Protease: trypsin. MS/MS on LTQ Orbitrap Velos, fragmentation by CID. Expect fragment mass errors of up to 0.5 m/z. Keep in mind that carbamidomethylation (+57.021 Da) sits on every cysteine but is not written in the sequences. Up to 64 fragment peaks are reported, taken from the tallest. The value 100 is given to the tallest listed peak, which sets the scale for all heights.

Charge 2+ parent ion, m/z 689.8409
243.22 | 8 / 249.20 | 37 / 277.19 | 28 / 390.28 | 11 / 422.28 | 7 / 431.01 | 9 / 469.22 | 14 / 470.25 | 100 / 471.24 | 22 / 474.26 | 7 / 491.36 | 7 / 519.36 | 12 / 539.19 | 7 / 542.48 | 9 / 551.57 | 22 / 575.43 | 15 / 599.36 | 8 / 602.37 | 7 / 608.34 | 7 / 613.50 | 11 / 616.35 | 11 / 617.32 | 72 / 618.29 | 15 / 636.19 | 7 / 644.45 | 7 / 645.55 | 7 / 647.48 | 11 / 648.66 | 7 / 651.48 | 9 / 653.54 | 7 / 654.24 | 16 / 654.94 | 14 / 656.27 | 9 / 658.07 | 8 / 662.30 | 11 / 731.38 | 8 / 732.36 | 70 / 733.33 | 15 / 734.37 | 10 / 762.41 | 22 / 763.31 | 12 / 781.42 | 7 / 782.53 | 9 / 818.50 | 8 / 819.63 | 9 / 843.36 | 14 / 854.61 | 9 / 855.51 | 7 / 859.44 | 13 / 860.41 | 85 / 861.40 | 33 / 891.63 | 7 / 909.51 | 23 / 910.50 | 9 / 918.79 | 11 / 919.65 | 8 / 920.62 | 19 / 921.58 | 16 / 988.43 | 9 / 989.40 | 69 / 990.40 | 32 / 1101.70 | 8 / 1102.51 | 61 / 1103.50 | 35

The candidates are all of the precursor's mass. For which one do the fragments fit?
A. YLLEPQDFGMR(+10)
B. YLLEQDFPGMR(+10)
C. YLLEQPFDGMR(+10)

B = YLLEQDFPGMR(+10).

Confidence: 99%
Peaks accounted for: 249.20 a2; 277.19 b2; 390.28 b3; 431.01 y7²⁺; 470.25 y4; 471.24 y4+i; 491.36 a4; 519.36 b4; 608.34 y10²⁺; 617.32 y5; 618.29 y5+i; 647.48 b5; 732.36 y6; 733.33 y6+i; 762.41 b6; 763.31 b6+i; 843.36 y7-NH3; 860.41 y7; 861.40 y7+i; 909.51 b7; 910.50 b7+i; 988.43 b8-H2O; 989.40 y8; 990.40 y8+i; 1102.51 y9; 1103.50 y9+i